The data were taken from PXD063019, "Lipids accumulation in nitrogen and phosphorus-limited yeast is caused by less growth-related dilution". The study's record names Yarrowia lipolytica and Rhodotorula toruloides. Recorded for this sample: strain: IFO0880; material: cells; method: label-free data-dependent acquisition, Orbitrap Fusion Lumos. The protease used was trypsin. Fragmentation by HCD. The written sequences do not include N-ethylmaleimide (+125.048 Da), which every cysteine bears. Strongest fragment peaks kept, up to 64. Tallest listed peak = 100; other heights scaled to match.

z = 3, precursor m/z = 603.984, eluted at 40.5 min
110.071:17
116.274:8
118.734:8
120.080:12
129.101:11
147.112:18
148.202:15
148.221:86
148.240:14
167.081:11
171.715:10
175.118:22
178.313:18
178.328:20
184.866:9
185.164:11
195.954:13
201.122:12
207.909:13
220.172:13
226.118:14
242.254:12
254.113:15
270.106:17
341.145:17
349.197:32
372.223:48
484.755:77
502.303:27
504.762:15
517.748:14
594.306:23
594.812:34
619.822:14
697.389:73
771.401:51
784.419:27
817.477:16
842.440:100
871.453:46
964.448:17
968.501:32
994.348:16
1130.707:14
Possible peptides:
1) KPYLPGDAPSSPEVPQK	secure
Chemical formula: C82H128N20O26; Intensity explained: 56%; Bonds covered: 8 of 16; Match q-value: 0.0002
Labelled peaks: {"y1-H2O": 129.101, "y1": 147.112, "internal PQ": 226.118, "internal PGD": 270.106, "internal PGDA": 341.145, "y6++": 349.197, "y3": 372.223, "y9++": 484.755, "b4": 502.303, "b10-H2O++": 504.762, "y6": 697.389, "b7": 771.401, "y7": 784.419, "b8": 842.440, "y8": 871.453, "y9": 968.501}